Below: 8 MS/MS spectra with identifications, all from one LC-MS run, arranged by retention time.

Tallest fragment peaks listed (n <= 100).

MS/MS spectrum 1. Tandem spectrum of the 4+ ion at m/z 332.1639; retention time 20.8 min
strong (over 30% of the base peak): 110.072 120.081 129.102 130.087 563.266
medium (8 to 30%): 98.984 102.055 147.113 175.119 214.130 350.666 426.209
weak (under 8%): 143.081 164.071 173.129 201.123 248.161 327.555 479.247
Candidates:
  RGPDHHFSGSTK (prob. 99%)
Fragment ions: H immonium 110.072, F immonium 120.081, y1-H2O 129.102, y1-NH3 130.087, y1 147.113, b2 214.130, y2 248.161, b6^2 350.666, b4 426.209, y5 479.247, b5 563.266

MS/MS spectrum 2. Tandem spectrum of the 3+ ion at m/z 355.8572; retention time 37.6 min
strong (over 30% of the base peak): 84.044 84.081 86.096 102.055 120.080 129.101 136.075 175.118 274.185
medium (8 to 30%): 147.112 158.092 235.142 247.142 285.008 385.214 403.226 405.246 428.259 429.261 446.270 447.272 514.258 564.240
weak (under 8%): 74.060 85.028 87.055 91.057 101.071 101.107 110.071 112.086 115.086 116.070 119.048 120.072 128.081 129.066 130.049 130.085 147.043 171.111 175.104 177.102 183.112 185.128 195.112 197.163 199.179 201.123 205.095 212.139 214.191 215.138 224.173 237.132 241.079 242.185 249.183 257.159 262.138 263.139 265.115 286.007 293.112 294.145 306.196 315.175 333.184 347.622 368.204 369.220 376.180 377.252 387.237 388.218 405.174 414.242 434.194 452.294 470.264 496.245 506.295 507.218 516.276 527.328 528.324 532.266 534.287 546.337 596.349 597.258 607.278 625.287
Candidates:
  KIYEEEVR (prob. 99%)
Fragment ions: E-H2O immonium 84.044, K-NH3 immonium 84.081, L/I immonium 86.096, a1 101.107, E immonium 102.055, R-NH3 immonium 112.086, Y immonium 136.075, y1-NH3 158.092, y1 175.118, a2 214.191, b2-H2O 224.173, b2 242.185, y2-NH3 257.159, y2 274.185, a3 377.252, y3-H2O 385.214, b3-H2O 387.237, b3-NH3 388.218, y3 403.226, b3 405.246, a4 506.295, y4-H2O 514.258, b4-H2O 516.276, y4 532.266, b4 534.287

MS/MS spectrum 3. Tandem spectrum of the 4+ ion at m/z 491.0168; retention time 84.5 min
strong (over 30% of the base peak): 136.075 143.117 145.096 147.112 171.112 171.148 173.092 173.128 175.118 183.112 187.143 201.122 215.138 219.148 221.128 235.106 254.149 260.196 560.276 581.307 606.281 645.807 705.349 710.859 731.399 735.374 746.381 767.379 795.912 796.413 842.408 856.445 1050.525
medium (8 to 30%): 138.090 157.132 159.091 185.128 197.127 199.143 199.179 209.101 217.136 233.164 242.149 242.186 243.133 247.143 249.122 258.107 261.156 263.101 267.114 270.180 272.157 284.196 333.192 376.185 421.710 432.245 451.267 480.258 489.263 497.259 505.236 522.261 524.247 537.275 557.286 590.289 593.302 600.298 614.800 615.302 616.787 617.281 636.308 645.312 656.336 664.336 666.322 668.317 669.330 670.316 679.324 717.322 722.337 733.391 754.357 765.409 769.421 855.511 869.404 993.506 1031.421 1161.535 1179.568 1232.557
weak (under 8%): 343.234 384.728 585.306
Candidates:
  VTAVVALQEGHSLSHGDLK (prob. 99%)
Fragment ions: y1 147.112, a2 173.128, b2-H2O 183.112, b2 201.122, y2-H2O 242.186, b3-H2O 254.149, y2 260.196, int(AVV) 270.180, b3 272.157, int(VAL) 284.196, y4 432.245, y9^2 497.259, y11^2 590.289, y12-H2O^2 645.312, y12-NH3^2 645.807, y6 656.336, y13^2 710.859, y14^2 746.381, b15^2 765.409, y7 769.421, y15^2 795.912, y15^2 13C 796.413, y8 856.445, y9 993.506, y10 1050.525, y11 1179.568

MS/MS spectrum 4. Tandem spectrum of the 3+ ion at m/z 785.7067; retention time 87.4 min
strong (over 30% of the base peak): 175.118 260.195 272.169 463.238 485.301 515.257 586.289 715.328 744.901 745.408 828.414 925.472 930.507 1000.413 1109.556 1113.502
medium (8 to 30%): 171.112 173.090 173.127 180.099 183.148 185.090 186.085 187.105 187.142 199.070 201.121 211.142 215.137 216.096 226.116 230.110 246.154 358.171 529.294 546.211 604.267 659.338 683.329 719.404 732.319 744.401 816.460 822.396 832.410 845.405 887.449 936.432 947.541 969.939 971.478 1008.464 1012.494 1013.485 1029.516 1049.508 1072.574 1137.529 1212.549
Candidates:
  SSSGASSPLSAEGQPSPLEAPNER (prob. 90%)
Fragment ions: y1 175.118, int(SGA) 216.096, y6^2 358.171, y8^2 463.238, y4 515.257, b7-H2O 546.211, y5 586.289, y6 715.328, y7 828.414, y17-H2O^2 887.449, y8 925.472, y9 1012.494, y10 1109.556

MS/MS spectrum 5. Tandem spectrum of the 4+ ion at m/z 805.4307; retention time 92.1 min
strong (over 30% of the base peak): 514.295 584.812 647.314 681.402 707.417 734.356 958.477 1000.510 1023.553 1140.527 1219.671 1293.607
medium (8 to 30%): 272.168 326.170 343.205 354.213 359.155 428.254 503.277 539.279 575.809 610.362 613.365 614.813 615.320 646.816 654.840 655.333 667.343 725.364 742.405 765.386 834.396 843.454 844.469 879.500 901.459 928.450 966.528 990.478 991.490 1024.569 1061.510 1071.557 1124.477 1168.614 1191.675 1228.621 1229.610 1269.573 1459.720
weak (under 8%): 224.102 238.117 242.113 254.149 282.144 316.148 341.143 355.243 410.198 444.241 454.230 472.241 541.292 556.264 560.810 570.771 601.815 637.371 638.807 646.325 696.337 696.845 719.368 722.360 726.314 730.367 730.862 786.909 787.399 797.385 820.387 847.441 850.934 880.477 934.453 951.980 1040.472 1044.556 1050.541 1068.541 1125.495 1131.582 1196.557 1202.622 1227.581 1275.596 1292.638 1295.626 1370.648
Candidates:
  VRVPTQPTSGPVPTTQIQEASAEHPPAVAPR (prob. 99%)
Fragment ions: int(SGP-H2O) 224.102, int(SGP) 242.113, int(GPV) 254.149, y2 272.168, y3 343.205, y7^2 354.213, b3 355.243, int(EASA) 359.155, int(TTQI) 444.241, b10-H2O^2 503.277, int(PTSGPV) 539.279, int(PTTQI) 541.292, b11^2 560.810, y12^2 601.815, y6 610.362, y19^3 667.343, b6 681.402, y7 707.417, y14^2 730.367, y15^2 786.909, y8 844.469, y16^2 850.934, b8 879.500, b17^2 880.477, y17^2 901.459, y18^2 951.980, b9 966.528, y19-H2O^2 991.490, y19^2 1000.510, b10 1023.553, y10 1044.556, y11 1131.582, a12 1191.675, y12 1202.622, b12 1219.671, y14 1459.720

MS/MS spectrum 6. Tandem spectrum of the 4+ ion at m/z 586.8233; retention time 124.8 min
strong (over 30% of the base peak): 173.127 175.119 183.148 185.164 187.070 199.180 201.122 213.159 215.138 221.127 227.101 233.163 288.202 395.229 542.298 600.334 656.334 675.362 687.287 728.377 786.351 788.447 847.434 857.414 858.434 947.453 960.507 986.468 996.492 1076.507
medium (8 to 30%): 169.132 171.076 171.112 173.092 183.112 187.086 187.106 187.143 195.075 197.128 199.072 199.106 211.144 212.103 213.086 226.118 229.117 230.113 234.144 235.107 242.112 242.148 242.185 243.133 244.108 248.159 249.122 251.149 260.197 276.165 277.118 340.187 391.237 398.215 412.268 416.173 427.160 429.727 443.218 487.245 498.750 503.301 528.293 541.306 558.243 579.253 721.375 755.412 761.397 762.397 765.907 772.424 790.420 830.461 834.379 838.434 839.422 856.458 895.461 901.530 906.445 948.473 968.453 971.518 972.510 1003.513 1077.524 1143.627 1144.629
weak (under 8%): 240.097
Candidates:
  LKQTEITSATQNQLLFHMLK (prob. 90%)
Fragment ions: b2 242.185, y2 260.197, y3 391.237, y4 528.293, b5 600.334, y5 675.362, y13^2 765.907, y6 788.447, y7 901.530, y9 1143.627, y9 13C 1144.629
Likely co-fragmented peptide: DAEEWFFTK (2+), giving b2 187.070, y2 248.159, y3 395.229, y4 542.298, y5 728.377, y6 857.414

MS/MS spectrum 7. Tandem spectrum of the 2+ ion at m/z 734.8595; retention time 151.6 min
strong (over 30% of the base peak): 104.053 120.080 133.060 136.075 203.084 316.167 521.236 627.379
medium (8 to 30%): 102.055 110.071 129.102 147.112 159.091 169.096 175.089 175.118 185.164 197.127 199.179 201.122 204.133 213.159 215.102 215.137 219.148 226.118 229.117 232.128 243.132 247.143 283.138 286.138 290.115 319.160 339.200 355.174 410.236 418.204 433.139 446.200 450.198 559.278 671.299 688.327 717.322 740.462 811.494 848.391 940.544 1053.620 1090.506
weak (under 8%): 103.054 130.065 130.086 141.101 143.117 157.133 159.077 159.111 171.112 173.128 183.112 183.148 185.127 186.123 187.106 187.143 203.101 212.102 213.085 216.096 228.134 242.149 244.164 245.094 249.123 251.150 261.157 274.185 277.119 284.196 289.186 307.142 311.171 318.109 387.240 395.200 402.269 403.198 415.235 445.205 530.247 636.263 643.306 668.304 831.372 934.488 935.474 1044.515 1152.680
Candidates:
  TGMLPANYIEFVN (prob. 99%)
Fragment ions: E immonium 102.055, M immonium 104.053, F immonium 120.080, y1 133.060, Y immonium 136.075, b2 159.077, y2-NH3 215.102, y2 232.128, int(PAN) 283.138, b3 290.115, b4 403.198, int(PANY) 446.200, b7-NH3 668.304, int(PANYIE) 688.327, b8-NH3 831.372, b8 848.391, b10 1090.506

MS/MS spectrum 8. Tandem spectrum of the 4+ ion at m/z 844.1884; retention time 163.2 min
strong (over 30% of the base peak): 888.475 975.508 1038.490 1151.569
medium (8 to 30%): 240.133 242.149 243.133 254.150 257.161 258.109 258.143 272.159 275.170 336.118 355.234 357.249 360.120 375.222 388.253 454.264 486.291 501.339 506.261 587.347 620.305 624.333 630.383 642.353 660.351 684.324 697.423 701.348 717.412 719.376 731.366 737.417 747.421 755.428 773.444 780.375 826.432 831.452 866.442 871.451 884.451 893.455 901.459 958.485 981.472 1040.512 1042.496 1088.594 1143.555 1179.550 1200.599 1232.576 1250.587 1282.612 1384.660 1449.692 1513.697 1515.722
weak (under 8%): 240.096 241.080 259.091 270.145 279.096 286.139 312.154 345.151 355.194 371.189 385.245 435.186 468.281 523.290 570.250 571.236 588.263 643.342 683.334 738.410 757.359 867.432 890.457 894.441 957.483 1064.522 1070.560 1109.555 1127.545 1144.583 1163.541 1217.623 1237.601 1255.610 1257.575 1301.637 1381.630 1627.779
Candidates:
  LTGLTSSIPDM[Oxidation]ILGHLFSQEELSGNSELIQK (prob. 99%)
Fragment ions: b3-H2O 254.150, y2-H2O 257.161, y2-NH3 258.143, b3 272.159, y2 275.170, a4 357.249, int(PDM[Oxidation]) 360.120, b4 385.245, y3 388.253, b5-H2O 468.281, b5 486.291, y4 501.339, y5 630.383, b7-H2O 642.353, b7 660.351, y6 717.412, b8-H2O 755.428, b8 773.444, y7 831.452, y8-NH3 871.451, y8 888.475, y9-H2O 957.483, y9-NH3 958.485, y9 975.508, y10 1088.594, b21^2 1143.555, y11-NH3 1200.599, y11 1217.623
Likely co-fragmented peptide: ILQSSSEVGYDAMLGDFVNMVEK (3+), giving b3 355.234, y3 375.222, y4 506.261, y5 620.305, y6 719.376, y7 866.442, b9 901.459, y8 981.472, y9 1038.490, b10 1064.522, y10 1151.569, b11 1179.550, b12 1250.587, y11 1282.612, b13 1381.630

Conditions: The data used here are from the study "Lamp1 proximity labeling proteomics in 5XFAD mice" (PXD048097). Origin (species): Mus musculus. Sample details: treatment: proximity labeling with Lamp1 bait. Protease: trypsin. Instrument: Q Exactive (fragmentation by HCD).